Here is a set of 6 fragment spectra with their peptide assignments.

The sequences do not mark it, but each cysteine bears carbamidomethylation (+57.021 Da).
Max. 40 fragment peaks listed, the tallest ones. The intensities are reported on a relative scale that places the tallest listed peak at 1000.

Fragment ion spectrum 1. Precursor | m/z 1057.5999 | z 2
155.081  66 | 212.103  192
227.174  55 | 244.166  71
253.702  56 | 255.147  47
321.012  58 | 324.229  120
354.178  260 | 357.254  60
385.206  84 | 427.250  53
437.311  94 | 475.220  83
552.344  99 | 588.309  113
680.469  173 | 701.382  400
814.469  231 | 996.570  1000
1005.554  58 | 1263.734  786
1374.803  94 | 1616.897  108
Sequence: LLAAEPGAQPGLPPTVVDQIK, 0.90
Elemental formula: C96H160N24O29
From protein: General transcription factor IIH subunit 4 (LOC113501999, A0A7E5WEM2)
Taxon: Trichoplusia ni
Fragment assignments:
mz,ion
155.081,int. PG
227.174,b2
354.178,int. PGAQ
385.206,int. LAAE
996.570,y9
1005.554,b11
1263.734,y12
1616.897,y16

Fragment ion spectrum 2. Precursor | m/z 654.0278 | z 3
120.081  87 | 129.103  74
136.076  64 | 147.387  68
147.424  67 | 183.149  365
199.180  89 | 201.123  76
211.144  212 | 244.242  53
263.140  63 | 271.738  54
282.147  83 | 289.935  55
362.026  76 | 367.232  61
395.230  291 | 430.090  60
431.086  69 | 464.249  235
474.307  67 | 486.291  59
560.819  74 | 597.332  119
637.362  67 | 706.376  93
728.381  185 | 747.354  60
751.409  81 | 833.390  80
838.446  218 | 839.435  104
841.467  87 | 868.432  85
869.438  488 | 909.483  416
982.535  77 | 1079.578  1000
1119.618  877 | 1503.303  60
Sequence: QIVQQMLPLASNYSIVR, 0.99
Elemental formula: C87H146N24O25S
Fragment assignments:
mz,ion
136.076,Y immonium
474.307,y4
597.332,b5
637.362,y5
728.381,b6
751.409,y6
838.446,y7
841.467,b7
909.483,y8
1119.618,y10

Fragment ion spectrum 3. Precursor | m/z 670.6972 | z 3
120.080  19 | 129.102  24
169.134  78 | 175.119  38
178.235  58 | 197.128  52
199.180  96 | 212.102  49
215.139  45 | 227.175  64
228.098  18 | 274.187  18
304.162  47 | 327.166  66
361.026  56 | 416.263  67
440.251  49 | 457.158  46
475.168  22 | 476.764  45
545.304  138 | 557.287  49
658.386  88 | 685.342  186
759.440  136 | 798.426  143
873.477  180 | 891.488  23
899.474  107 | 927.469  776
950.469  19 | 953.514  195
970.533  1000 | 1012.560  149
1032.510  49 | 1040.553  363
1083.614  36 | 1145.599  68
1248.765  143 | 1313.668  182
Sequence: VRWDQLELPNTLELQR, 0.99
Elemental formula: C89H144N26O27
Fragment assignments:
mz,ion
120.080,b2-NH3^2
175.119,y1
197.128,int. TL-H2O
212.102,int. PN
215.139,int. TL
416.263,y3
476.764,y8-H2O^2
545.304,y4
557.287,b4
658.386,y5
685.342,b5
759.440,y6
798.426,b6
873.477,y7
899.474,a7
927.469,b7
953.514,y8-NH3
970.533,y8
1012.560,a8
1040.553,b8
1083.614,y9

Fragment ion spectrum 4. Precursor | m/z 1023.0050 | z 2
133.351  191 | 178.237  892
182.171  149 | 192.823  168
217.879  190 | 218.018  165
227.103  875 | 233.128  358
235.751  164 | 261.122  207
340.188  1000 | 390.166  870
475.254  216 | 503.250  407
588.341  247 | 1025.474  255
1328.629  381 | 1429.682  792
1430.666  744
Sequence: YPELITGFVCQNIDTFK, 0.90
Elemental formula: C94H141N21O28S
From protein: Uridine 5'-monophosphate synthase (LOC113492106, A0A7E5VAA5)
Taxon: Trichoplusia ni
Fragment assignments:
mz,ion
233.128,a2
261.122,b2
340.188,int. PEL
390.166,b3
475.254,a4
503.250,b4
1025.474,y8
1328.629,y11
1429.682,y12

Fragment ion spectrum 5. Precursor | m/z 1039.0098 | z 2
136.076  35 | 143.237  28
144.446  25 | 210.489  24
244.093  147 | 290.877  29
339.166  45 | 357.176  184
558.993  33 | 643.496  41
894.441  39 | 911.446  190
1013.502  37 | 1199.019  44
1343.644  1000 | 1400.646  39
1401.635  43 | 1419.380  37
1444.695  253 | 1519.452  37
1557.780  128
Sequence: ENLYLTPSFTPPYTMFR, 0.90
Elemental formula: C98H141N21O27S
From protein: Hemolin (LOC113500009, A0A7E5W7H7)
Taxon: Trichoplusia ni
Fragment assignments:
mz,ion
136.076,Y immonium
244.093,b2
339.166,b3-H2O
357.176,b3
911.446,y7
1343.644,y11
1444.695,y12
1557.780,y13

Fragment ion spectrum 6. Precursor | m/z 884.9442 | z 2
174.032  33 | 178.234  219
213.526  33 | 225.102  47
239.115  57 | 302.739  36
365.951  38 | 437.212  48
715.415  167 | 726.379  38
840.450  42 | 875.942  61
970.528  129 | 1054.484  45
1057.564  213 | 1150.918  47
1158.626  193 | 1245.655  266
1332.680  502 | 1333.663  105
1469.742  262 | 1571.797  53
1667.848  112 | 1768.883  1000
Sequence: TPTHSSTSSPAPASTIAR, 0.90
Elemental formula: C73H121N23O28
From protein: Nuclear pore complex protein Nup133 (LOC113492995, A0A7E5VE26)
Taxon: Trichoplusia ni
Fragment assignments:
mz,ion
239.115,int. TH
437.212,b4
715.415,y7
726.379,y15-H2O^2
875.942,precursor-H2O^2
970.528,y10
1054.484,b11
1057.564,y11
1158.626,y12
1245.655,y13
1332.680,y14
1469.742,y15
1667.848,y17
1768.883,precursor

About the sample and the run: Species listed for the study: Spodoptera frugiperda and Trichoplusia ni. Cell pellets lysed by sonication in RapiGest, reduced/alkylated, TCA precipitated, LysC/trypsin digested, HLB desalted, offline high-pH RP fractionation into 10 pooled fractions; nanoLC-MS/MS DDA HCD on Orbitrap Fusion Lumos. Proteolytic enzyme: trypsin. Fragment peaks have been charge-reduced to 1+ wherever their charge could be determined.